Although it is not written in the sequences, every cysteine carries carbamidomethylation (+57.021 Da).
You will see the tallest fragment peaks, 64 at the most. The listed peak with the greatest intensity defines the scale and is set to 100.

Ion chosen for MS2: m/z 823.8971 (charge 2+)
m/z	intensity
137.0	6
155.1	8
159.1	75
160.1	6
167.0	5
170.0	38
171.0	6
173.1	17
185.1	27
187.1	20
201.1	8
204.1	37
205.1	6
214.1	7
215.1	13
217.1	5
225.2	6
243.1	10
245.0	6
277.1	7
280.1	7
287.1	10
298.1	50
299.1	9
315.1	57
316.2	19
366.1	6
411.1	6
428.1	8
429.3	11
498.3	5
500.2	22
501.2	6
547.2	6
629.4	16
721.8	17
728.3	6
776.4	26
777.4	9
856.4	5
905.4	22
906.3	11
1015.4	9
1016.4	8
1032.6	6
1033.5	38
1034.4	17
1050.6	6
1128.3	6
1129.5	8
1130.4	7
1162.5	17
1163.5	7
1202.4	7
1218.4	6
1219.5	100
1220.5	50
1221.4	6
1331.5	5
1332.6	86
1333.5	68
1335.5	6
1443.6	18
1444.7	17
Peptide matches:
* WQIGEQEFEALMR[Label:13C(6)15N(4)] (99%)
Formula: C67[13C]6H109N15[15N]4O22S
Calculated mass: 1645.7798 Da
Precursor error: -0.1 ppm
Intensity explained: 66%
Cleavages seen: 11 of 12
From protein: Alpha-adducin (ADD1, P35611)
Protein positions: 370-382
Species: Homo sapiens
Observed mass: 1645.780 Da
Order not fixed by the main ion series: W1-Q2
Peak identities:
137.0	6	?
155.1	8	?
159.1	75	?
160.1	6	?
167.0	5	y1-H2O
170.0	38	?
171.0	6	?
173.1	17	?
185.1	27	y1
187.1	20	?
201.1	8	?
204.1	37	?
205.1	6	?
214.1	7	?
215.1	13	?
217.1	5	?
225.2	6	?
243.1	10	?
245.0	6	?
277.1	7	?
280.1	7	?
287.1	10	a2
298.1	50	y2-H2O or b2-NH3
299.1	9	?
315.1	57	b2
316.2	19	y2
366.1	6	?
411.1	6	b3-NH3
428.1	8	b3
429.3	11	y3
498.3	5	?
500.2	22	y4
501.2	6	y4 isotope
547.2	6	?
629.4	16	y5
721.8	17	y12-H2O 2+
728.3	6	?
776.4	26	y6
777.4	9	y6 isotope
856.4	5	?
905.4	22	y7
906.3	11	y7 isotope
1015.4	9	y8-H2O
1016.4	8	?
1032.6	6	?
1033.5	38	y8
1034.4	17	y8 isotope
1050.6	6	?
1128.3	6	?
1129.5	8	b9-H2O
1130.4	7	?
1162.5	17	y9
1163.5	7	y9 isotope
1202.4	7	y10-NH3
1218.4	6	b10
1219.5	100	y10
1220.5	50	y10 isotope
1221.4	6	?
1331.5	5	b11
1332.6	86	y11
1333.5	68	y11 isotope
1335.5	6	?
1443.6	18	y12-NH3
1444.7	17	?

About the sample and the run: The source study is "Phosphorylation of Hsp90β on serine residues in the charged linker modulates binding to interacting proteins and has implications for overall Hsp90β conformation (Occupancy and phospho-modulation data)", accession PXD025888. Sample organism: Homo sapiens. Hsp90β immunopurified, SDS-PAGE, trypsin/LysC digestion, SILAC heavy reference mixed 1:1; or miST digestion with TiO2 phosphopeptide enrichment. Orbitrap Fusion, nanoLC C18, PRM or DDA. Acquisition instrument: Orbitrap Fusion. Low-resolution MS/MS; allow 0.5 m/z on fragment masses.